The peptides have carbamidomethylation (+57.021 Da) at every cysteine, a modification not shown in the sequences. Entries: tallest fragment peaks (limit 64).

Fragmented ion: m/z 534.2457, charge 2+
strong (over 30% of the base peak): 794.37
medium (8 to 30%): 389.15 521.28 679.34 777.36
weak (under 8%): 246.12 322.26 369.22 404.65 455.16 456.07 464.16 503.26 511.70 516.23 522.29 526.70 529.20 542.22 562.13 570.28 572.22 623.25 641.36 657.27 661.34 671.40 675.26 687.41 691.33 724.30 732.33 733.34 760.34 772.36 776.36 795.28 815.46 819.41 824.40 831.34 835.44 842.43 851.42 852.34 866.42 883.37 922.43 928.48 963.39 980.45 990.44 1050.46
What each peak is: {"246.12": "a2", "521.28": "y4", "529.20": "b5-H2O", "657.27": "b6-H2O", "661.34": "y6-H2O", "679.34": "y6", "776.36": "y7-H2O", "777.36": "y7-NH3", "794.37": "y7", "980.45": "y8"}
First choice: SWDGTQAFR
Confidence: high
Modified residues: none; Calculated mass: 1066.4832 Da; Precursor mass error: -6.0 ppm; Share of listed intensity explained: 65%; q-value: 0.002; Protein match: Amine oxidase (PDIGIT_LOCUS4924, A0A9W4U956); Position in protein: 230-238; Species: Periconia digitata; Precursor neutral mass: 1066.477 Da; Residues the ladder does not order: G4-T5, Q6-R9

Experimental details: The sample was taken from Periconia digitata. Proteomic data were generated to support genome annotation of the fungus Periconia digitata, grown in several liquid media. Mycelium proteins were extracted sequentially with different buffers and analysed by LC-MS/MS. Sample conditions: strain: Y3 (CNCM I-4278); material: mycelium. Digestion: trypsin. For these measurements the instrument was timsTOF Pro.